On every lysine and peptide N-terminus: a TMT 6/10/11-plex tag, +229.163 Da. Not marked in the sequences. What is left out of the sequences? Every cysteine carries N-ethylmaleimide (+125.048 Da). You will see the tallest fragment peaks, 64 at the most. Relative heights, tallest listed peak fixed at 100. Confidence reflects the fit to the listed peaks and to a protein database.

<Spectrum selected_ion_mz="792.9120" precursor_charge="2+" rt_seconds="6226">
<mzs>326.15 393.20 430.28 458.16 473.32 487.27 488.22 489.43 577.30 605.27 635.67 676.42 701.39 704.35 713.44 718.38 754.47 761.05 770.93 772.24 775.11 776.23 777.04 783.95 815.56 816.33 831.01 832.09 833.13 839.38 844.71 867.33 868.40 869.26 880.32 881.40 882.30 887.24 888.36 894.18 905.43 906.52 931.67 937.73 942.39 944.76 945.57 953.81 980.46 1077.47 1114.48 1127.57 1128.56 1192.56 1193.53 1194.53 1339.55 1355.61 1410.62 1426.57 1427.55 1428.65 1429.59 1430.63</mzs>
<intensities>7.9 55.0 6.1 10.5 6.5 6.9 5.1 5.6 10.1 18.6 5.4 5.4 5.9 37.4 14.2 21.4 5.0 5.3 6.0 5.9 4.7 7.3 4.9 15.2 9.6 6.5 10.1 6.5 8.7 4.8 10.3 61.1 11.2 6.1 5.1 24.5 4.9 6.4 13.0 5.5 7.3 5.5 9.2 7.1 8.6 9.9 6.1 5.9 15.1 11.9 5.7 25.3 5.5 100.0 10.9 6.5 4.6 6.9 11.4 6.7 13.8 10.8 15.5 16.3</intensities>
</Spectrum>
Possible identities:
1) CFVYPLDFAR - 0.99
Modifications: only the fixed ones
Formula: C73[13C]4H110N15[15N]O18S
Calculated monoisotopic mass: 1583.8009 Da
Precursor error: +5.4 ppm
Bonds covered: 8 of 9
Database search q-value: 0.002
Neutral mass: 1583.809 Da
Peptide ends: one end was not made by the enzyme
Ions assigned: {"y3": 393.20, "y6": 718.38, "y7": 881.40, "y8": 980.46, "y9": 1127.57, "b1": 458.16, "b2": 605.27, "b3": 704.35, "b4": 867.33, "b6": 1077.47, "b7": 1192.56, "b8": 1339.55, "b9": 1410.62, "y6-NH3": 701.39, "a1": 430.28, "a2": 577.30, "a3": 676.42, "a4": 839.38, "p-H2O++": 783.95, "b4 isotope": 868.40, "y7 isotope": 882.30, "y9 isotope": 1128.56, "b7 isotope": 1193.53}

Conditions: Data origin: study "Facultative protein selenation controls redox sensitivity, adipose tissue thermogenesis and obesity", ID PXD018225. The sample is from Mus musculus. Peptides were produced with trypsin as the protease. Instrument: LTQ Orbitrap Velos; fragmentation: CID. The fragment scans are low resolution (about ±0.5 m/z).